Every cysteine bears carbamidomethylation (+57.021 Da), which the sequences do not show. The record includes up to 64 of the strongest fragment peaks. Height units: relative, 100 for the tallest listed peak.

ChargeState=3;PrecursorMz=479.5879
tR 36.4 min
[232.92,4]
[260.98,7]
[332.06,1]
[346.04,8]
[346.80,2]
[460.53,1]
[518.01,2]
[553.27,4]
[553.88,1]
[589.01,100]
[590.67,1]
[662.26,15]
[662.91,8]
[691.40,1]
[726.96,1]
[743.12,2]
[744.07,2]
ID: LFAADMEDVLGKK (highly likely, 90%)
Modifications: none; Chemical formula: C64H105N15O20S; Calculated mass: 1435.7381 Da; Mass error: +2.6 ppm; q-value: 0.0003; Source protein: Beta-hexosaminidase Amuc_2136 (Amuc_2136, B2UPR7); Residues the ladder does not order: A3-K13
Ions assigned: y11²⁺ = 589.01; y12²⁺ = 662.26; b2 = 260.98; a2 = 232.92

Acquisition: This one is from Akkermansia muciniphila ATCC BAA-835. Sample details: strain: Muc T (ATCC BAA-835); material: cells; genotype: wild type; medium: basal medium with 0.5% purified mucin; time: 15 h. Digested with trypsin. Mass spectrometer: LTQ Orbitrap. Fragmentation method: CID. Expect fragment mass errors of up to 0.5 m/z.